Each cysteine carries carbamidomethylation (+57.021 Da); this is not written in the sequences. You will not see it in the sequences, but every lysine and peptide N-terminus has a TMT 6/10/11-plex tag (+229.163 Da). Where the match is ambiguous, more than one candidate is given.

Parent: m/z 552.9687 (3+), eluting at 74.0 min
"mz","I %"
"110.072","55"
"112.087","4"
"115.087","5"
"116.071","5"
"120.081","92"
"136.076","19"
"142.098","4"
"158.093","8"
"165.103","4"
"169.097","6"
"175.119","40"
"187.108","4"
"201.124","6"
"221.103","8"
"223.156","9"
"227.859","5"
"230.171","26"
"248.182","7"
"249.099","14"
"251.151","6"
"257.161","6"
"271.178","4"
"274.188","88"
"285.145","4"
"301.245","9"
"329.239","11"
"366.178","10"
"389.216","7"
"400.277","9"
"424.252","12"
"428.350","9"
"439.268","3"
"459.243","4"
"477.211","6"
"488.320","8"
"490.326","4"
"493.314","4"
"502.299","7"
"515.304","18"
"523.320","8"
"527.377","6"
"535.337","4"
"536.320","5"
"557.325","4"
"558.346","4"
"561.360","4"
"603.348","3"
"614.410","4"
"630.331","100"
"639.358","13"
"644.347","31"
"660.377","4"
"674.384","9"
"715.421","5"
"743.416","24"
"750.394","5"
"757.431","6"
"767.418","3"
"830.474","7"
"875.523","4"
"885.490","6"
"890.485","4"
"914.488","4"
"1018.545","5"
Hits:
1. VADDIFQHIDVR: almost certain, 99%
Mods: only the fixed ones
Chemical formula: C71[13C]4H118N19[15N]O22
Calculated mass: 1655.8834 Da
Share of listed intensity explained: 69%
Cleavages seen: 11 of 11
Precursor neutral mass: 1655.884 Da
Residues the ladder does not order: none
Assigned peaks:
175.119  y(1)
274.188  y(2)
389.216  y(3)
502.299  y(4)
639.358  y(5)
767.418  y(6)
914.488  y(7)
329.239  b(1)
400.277  b(2)
515.304  b(3)
630.331  b(4)
743.416  b(5)
890.485  b(6)
1018.545  b(7)
158.093  y(1)-17
257.161  y(2)-17
750.394  y(6)-17
301.245  a(1)
715.421  a(5)
223.156  int(HI-28)
251.151  int(HI)
366.178  int(HID)
110.072  immonium H
112.087  immonium R-17
120.081  immonium F
230.171  tag ion

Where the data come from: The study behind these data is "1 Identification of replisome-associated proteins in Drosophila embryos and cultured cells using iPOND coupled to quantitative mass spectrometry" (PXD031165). Source species: Drosophila melanogaster. Recorded for this sample: extract: iPOND streptavidin pull-down of EdU-labelled nascent chromatin; multiplexed conditions: EdU pulse and thymidine chase replicates. Digest: trypsin. Fragmentation was done with HCD.